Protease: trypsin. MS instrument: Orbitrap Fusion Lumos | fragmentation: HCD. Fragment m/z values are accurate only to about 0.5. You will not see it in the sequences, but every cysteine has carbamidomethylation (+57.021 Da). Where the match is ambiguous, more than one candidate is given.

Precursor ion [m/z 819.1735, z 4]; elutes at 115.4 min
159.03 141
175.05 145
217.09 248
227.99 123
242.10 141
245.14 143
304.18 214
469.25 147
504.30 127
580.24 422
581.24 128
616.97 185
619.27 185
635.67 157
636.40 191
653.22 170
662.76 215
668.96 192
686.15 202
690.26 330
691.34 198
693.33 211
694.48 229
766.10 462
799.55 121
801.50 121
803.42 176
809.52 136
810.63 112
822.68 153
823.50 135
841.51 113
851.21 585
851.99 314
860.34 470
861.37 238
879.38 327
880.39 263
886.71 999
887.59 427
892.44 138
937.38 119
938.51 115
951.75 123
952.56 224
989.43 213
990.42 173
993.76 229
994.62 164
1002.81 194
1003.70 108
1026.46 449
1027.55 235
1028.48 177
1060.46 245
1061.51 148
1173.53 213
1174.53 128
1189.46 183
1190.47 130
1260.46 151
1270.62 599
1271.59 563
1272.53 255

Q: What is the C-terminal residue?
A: R = arginine.

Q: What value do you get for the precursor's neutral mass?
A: In daltons, 3272.665, from (m/z − 1.00728) × 4.

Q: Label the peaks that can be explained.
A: y1 (175.05); y2 (304.18); y3^2+ (217.09); y4 (580.24); y5 (693.33); y6 (879.38); y7 (1026.46); y8 (1173.53); y9 (1270.62); b8 (892.44); b14^2+ (766.10); b15^2+ (822.68); b16^2+ (851.21); b17^2+ (886.71); b19^2+ (1002.81); b19^3+ (668.96); immonium W (159.03); y4 iso1 (581.24); y7 iso1 (1027.55); y8 iso1 (1174.53); y9 iso1 (1271.59)

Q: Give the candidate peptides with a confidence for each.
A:
* LLNHIMAVTTHALDLGAMTPFFWLFEER	99%

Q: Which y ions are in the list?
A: y1, y2, y3, y4, y5, y6, y7, y8 and y9.